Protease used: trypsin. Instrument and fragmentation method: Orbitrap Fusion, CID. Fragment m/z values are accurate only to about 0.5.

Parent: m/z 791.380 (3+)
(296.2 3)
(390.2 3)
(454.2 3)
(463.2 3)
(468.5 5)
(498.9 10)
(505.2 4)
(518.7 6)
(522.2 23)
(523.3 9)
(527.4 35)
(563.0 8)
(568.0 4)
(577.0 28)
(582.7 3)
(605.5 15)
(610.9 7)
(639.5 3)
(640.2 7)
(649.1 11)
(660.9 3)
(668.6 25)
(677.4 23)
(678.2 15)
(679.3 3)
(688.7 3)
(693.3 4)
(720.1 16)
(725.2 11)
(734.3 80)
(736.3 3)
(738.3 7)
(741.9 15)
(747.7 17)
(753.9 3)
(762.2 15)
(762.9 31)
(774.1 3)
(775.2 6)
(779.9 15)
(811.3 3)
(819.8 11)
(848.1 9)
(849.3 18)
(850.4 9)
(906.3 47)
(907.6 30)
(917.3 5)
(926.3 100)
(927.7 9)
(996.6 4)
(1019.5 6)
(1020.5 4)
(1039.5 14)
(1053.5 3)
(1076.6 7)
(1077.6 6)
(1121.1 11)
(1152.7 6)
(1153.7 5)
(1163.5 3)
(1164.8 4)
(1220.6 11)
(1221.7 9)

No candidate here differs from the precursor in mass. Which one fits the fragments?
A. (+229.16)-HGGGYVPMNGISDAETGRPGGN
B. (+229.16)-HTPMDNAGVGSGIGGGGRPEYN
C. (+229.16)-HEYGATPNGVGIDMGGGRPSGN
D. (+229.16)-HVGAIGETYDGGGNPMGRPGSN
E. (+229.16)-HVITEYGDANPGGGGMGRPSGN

The peptide is (+229.16)-HTPMDNAGVGSGIGGGGRPEYN (B).

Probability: 99%
Matched peaks:
m/z 296.2: y2
m/z 463.2: b6^2
m/z 498.9: b7^2
m/z 505.2: y4-NH3
m/z 522.2: y4
m/z 523.3: y4 iso1
m/z 527.4: b8^2
m/z 577.0: b9^2
m/z 605.5: b10^2
m/z 610.9: y13^2
m/z 649.1: b11^2
m/z 677.4: b12^2
m/z 688.7: y15^2
m/z 734.3: b13^2
m/z 747.7: b21^3
m/z 762.2: b14^2
m/z 811.3: b5
m/z 819.8: b16^2
m/z 848.1: b17^2
m/z 849.3: y8
m/z 850.4: y8 iso1
m/z 906.3: y9
m/z 926.3: b18^2
m/z 996.6: b7
m/z 1019.5: y10
m/z 1020.5: y10 iso1
m/z 1039.5: b20^2
m/z 1053.5: b8
m/z 1076.6: y11
m/z 1163.5: y12
m/z 1220.6: y13
m/z 1221.7: y13 iso1